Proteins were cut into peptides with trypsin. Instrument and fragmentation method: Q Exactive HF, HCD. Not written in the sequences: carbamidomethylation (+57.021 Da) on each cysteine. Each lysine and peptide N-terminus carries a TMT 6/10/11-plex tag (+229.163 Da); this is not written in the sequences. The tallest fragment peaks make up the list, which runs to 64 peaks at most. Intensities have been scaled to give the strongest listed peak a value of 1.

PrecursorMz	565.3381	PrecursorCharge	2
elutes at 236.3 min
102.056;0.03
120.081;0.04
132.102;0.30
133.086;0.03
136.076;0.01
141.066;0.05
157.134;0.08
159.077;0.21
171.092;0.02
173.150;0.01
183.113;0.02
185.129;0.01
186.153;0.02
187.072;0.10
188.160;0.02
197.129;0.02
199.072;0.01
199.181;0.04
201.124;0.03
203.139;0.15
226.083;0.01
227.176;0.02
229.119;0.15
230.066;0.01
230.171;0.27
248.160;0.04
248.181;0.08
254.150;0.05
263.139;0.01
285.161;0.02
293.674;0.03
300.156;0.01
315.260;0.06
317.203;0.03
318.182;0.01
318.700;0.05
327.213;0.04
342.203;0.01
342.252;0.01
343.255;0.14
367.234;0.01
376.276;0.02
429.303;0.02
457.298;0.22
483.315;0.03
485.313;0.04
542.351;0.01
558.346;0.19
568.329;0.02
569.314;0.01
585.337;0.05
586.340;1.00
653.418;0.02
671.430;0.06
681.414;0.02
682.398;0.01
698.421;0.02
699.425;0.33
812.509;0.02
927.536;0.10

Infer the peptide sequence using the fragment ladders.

The precursor ion (m/z 565.3381, charge 2+) has a neutral mass of 1128.662 Da.

b ladder as read from the N-terminus, with a proton (1.007) as the base:
b1 343.255: +342.248 = L/I with the terminal +229.16
b2 457.298: +114.043 = N
b3 586.340: +129.042 = E
b4 699.425: +113.085 = L/I
b5 812.509: +113.084 = L/I
b6 927.536: +115.027 = D
Gap between the last b ion and the whole peptide (MH+, less water): 184.12 = a gap (could be A + L/I, in either order)

Result: LNELLD[gap 184.12], incomplete where a mass is shown. Leu and Ile weigh the same, so both are written L.

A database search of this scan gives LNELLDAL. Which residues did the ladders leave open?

Gap 184.12 -> AL (184.121)
The whole peptide comes to 1128.659 Da, against 1128.662 measured.

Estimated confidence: high, 99%
Peak labels:
586.340	b3
699.425	b4
132.102	y1
230.171	intact tag
457.298	b2
159.077	int(DA-28)
558.346	a3
229.119	int(LD)
203.139	y2
343.255	b1
187.072	int(DA)
927.536	b6
315.260	a1
671.430	a4
199.181	int(LL-28)
102.056	E immonium
201.124	int(LD-28)
227.176	int(LL)
681.414	b4-18
429.303	a2
812.509	b5
568.329	b3-18
300.156	y3-18
569.314	b3-17
342.203	int(LLD)
682.398	b4-17
185.129	y2-18